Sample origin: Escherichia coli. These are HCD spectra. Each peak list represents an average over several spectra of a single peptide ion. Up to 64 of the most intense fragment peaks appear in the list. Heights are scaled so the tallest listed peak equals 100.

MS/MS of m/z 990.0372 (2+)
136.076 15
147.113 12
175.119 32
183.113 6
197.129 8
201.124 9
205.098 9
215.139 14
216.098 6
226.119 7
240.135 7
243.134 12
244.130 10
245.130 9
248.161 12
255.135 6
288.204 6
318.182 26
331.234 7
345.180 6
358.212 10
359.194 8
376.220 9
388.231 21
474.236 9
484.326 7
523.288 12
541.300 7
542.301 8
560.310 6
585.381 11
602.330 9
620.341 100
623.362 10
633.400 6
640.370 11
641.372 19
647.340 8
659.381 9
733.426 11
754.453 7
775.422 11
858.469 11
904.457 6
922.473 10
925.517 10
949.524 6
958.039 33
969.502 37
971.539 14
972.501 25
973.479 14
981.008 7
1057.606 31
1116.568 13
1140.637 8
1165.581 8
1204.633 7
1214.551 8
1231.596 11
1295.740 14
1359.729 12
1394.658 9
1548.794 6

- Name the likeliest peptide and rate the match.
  {"FGLLTDKM(ox)PNLLPFQTK": "99%"}

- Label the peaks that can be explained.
  - 147.113: y1 +K
- 248.161: y2 +T
- 376.220: y3 +Q
- 523.288: y4 +F
- 620.341: y5 +P
- 733.426: y6 +L
- 1057.606: y9 +PNL
- 1204.633: y10 +M(ox)
- 205.098: b2 +FG
- 318.182: b3 +L
- 647.340: b6 +LTD
- 922.473: b8 +KM(ox)
- 1359.729: b12
- 358.212: y3-18
- 359.194: y3-17
- 602.330: y5-18
- 1140.637: y10-64
- 858.469: b8-64
- 904.457: b8-18
- 1295.740: b12-64
- 958.039: precursor-64^2+
- 345.180: int. TDK
- 474.236: int. PFQT

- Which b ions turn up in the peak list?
  b2, b3, b6, b8 and b12.

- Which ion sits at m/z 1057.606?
  m/z 1057.606 is assigned as y9, that is, the last 9 residues (PNLLPFQTK), charge 1+.

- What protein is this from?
  NAD-dependent malic enzyme (maeA, P26616), residues 338 to 354.

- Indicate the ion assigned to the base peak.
  m/z: 620.341 | Ion: y5 | Description: the last 5 residues (PFQTK), charge 1+